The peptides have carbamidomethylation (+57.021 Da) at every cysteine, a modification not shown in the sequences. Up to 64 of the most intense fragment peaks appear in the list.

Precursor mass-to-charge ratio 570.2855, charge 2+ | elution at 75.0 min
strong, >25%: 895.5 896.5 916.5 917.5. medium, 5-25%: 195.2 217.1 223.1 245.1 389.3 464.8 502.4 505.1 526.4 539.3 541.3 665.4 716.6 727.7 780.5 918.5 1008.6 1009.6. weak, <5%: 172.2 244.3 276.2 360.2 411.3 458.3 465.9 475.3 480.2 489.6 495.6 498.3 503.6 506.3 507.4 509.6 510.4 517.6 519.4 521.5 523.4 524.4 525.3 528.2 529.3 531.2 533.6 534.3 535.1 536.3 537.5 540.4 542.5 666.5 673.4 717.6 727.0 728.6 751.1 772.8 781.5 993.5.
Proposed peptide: MLDDYLLEK, high, 99%
Modifications: none | Formula: C51H82N10O17S | Error: -1.4 ppm | Share of listed intensity explained: 48% | Backbone bonds with an ion: 8 of 8 | Source protein: Oligopeptidase F (pepF, Q600D5) | Protein positions: 426-434 | Precursor neutral mass: 1138.556 Da | Cleavage: one end was not made by the enzyme
What each peak is:
a2 217.1
b2 245.1
y2 276.2
b3 360.2
y3 389.3
b4 475.3
y4 502.4
y5 665.4
y5+i 666.5
y6 780.5
y6+i 781.5
y7 895.5
y7+i 896.5
b8 993.5
y8 1008.6
y8+i 1009.6

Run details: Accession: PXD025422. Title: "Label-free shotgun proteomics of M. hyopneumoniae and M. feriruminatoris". Species listed for the study: Mesomycoplasma hyopneumoniae 232 and Mycoplasma feriruminatoris. Experimental condition: strain: 232; material: cells; medium: Hayflick medium without glucose with 0.5% sodium pyruvate; time: 48 h growth. The proteins were cleaved with trypsin. Precursors were fragmented using CID; instrument: LTQ Orbitrap Velos. Fragment m/z values are accurate only to about 0.5.